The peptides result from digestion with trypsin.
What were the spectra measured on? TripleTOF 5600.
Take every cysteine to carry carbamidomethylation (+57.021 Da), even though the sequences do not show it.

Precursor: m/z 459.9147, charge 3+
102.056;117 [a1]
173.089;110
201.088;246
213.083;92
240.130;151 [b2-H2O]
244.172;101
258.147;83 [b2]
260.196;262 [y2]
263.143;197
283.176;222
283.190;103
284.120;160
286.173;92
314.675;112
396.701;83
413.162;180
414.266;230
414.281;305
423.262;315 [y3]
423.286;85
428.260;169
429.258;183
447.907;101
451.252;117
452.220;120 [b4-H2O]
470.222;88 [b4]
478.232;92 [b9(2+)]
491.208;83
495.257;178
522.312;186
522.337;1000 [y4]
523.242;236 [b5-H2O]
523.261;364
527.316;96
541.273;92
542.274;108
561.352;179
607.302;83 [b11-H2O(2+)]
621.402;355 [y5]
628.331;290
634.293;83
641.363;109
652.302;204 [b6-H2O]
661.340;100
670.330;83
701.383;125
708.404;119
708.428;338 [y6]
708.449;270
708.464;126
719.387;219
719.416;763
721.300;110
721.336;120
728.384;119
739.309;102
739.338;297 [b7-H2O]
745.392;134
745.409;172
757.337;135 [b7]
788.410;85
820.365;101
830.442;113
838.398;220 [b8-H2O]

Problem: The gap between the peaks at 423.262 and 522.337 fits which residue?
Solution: A difference of 99.075 is observed; it matches valine (V), residue mass 99.068.

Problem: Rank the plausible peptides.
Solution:
1. EKPDAESVVYLK: near certain, 99%

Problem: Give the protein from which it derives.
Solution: Sal-like protein 4 (SALL4, Q9UJQ4), residues 145 to 156.

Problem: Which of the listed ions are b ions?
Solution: b2, b4, b7 and b9.

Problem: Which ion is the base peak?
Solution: The ion at m/z 522.337 is y4, corresponding to the last 4 residues (VYLK), charge 1+.

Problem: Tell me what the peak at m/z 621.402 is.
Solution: The signal at m/z 621.402 is annotated y5: the last 5 residues (VVYLK), charge 1+.